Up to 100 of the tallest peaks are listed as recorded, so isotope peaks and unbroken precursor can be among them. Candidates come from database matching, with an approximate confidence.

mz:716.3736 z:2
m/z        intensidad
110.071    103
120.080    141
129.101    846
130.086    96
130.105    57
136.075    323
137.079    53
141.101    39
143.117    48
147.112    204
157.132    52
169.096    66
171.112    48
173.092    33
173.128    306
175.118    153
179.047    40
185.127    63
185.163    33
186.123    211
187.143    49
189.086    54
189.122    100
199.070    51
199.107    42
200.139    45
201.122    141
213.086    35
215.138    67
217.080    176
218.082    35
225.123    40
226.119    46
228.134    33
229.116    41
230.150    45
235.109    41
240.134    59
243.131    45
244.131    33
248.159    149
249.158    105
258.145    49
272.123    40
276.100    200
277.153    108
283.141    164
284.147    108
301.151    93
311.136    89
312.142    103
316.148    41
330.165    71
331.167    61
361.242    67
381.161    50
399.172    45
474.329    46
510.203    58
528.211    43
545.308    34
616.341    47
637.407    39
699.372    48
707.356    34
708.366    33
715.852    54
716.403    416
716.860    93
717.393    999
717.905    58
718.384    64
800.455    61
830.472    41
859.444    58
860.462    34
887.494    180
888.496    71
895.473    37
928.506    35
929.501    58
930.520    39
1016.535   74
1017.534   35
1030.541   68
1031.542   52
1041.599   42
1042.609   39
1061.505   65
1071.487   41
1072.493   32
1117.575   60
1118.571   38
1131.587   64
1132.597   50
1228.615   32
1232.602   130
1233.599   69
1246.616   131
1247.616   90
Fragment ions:
147.112  y1 +K
248.159  y2 +T
361.242  y3 +L
474.329  y4 +L
800.455  y6 +YY
929.501  y7 +E
1030.541  y8 +T
1131.587  y9 +T
1246.616  y10 +D
186.123  b2 +GK
301.151  b3 +D
1071.487  b9
129.101  y1-18
130.086  y1-17
230.150  y2-18
1228.615  y10-18
169.096  b2-17
283.141  b3-18
707.356  precursor-18^2
136.075  imm. Y
130.105  y1-18 M+1
137.079  imm. Y M+1
1031.542  y8 M+1
1072.493  b9 M+1
1132.597  y9 M+1
1247.616  y10 M+1
Best candidate: GKDTTEYYLLTK (almost certain)
Modified residues: none
Mass error: +2.3 ppm

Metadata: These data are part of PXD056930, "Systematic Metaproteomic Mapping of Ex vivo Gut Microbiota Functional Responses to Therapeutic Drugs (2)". Recorded for this sample: organism: human gut metagenome; material: feces (ex vivo cultured gut microbiota). Proteins were proteolysed with trypsin. Instrument = Orbitrap Exploris 480; fragmentation = HCD.